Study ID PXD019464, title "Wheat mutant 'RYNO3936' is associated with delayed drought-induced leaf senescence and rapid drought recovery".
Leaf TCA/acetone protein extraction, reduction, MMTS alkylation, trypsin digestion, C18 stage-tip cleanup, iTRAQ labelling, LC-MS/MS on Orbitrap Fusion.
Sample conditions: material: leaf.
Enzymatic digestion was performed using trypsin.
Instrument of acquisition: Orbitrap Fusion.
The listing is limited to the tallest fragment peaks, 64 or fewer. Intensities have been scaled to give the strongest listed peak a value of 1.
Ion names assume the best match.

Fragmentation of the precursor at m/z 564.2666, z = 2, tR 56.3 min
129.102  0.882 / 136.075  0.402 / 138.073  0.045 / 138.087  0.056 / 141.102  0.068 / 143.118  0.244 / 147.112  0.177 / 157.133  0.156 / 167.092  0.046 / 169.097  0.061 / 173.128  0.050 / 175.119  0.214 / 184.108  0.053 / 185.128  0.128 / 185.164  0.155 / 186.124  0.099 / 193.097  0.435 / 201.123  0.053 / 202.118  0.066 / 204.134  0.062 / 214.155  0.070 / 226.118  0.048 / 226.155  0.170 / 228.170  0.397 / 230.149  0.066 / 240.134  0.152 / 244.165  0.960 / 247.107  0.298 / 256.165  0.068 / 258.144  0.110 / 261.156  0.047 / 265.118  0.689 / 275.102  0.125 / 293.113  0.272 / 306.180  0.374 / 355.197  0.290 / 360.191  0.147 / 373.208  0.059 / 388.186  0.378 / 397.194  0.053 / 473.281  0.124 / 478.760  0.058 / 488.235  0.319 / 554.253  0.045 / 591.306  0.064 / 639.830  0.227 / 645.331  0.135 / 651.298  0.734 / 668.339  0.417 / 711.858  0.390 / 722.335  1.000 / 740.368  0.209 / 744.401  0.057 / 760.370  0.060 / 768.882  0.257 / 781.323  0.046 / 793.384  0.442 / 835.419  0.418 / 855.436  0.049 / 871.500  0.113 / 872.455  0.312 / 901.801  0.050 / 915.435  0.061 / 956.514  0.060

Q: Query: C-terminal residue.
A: That is lysine (K).

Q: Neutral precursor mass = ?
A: Subtract 1.00728 from the m/z and multiply the result by 2: 1126.519 Da.

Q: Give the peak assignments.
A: 129.102 y(1)-H2O, 136.075 Y immonium, 147.112 y(1), 157.133 internal LA-CO, 185.128 internal LA, 226.155 y(2)-H2O, 244.165 y(2), 265.118 a(2), 275.102 b(2)-H2O, 293.113 b(2), 355.197 y(3)-H2O, 373.208 y(3), 388.186 b(3)-H2O, 488.235 y(4), 651.298 y(5), 722.335 y(6), 835.419 y(7)

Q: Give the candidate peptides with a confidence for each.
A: EYLAYDEPK 0.99

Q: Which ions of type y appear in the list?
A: y1, y2, y3, y4, y5, y6 and y7.

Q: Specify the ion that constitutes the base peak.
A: For m/z 722.335, the assignment is y(6): the last 6 residues (AYDEPK), charge 1+.

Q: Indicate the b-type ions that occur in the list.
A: b2.

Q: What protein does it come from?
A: Uncharacterized protein (LOC123064849, A0A9R1FG91), residues 102 to 110; number of other genes with the same peptide: 1.